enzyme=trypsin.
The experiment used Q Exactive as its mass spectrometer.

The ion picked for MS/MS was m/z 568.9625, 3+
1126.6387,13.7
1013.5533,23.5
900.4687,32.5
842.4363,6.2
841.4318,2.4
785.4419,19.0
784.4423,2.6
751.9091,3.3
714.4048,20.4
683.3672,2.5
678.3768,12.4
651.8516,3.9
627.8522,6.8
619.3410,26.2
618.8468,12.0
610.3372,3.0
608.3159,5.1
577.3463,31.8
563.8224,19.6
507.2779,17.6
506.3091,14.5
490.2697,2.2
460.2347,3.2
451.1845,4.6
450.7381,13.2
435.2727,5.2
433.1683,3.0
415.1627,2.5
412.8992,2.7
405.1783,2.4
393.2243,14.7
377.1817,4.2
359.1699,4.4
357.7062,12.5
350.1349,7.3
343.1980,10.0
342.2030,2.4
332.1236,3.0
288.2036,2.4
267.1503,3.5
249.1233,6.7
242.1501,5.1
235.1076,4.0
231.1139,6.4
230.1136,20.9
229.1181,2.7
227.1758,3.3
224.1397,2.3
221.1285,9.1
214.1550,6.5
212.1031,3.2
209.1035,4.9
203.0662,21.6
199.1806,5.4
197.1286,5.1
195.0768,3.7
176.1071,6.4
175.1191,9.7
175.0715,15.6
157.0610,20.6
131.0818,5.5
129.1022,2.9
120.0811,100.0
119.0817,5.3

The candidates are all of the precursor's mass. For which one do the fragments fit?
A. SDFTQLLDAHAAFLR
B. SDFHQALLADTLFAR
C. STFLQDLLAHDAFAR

Answer: A
Matched b and y ion counts: 21 for A, 7 for B and 6 for C.

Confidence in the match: confident
Marked peaks: {"175.1191": "y(1)+", "288.2036": "y(2)+", "435.2727": "y(3)+", "506.3091": "y(4)+", "577.3463": "y(5)+", "714.4048": "y(6)+", "357.7062": "y(6)++", "785.4419": "y(7)+", "393.2243": "y(7)++", "900.4687": "y(8)+", "450.7381": "y(8)++", "1013.5533": "y(9)+", "507.2779": "y(9)++", "1126.6387": "y(10)+", "563.8224": "y(10)++", "627.8522": "y(11)++", "678.3768": "y(12)++", "751.9091": "y(13)++", "203.0662": "b(2)+", "350.1349": "b(3)+", "451.1845": "b(4)+", "618.8468": "y(11)-H2O++", "619.3410": "y(11)-NH3++", "332.1236": "b(3)-H2O+", "433.1683": "b(4)-H2O+", "175.0715": "a(2)+", "199.1806": "int. LL-CO", "209.1035": "int. AH", "212.1031": "int. TQ-H2O", "214.1550": "int. QL-CO", "221.1285": "int. FT-CO", "227.1758": "int. LL", "229.1181": "int. LD", "230.1136": "int. TQ", "231.1139": "int. FT-H2O", "242.1501": "int. QL", "249.1233": "int. FT", "342.2030": "int. LLD", "343.1980": "int. TQL", "359.1699": "int. FTQ-H2O", "377.1817": "int. FTQ", "490.2697": "int. FTQL", "120.0811": "immonium F"}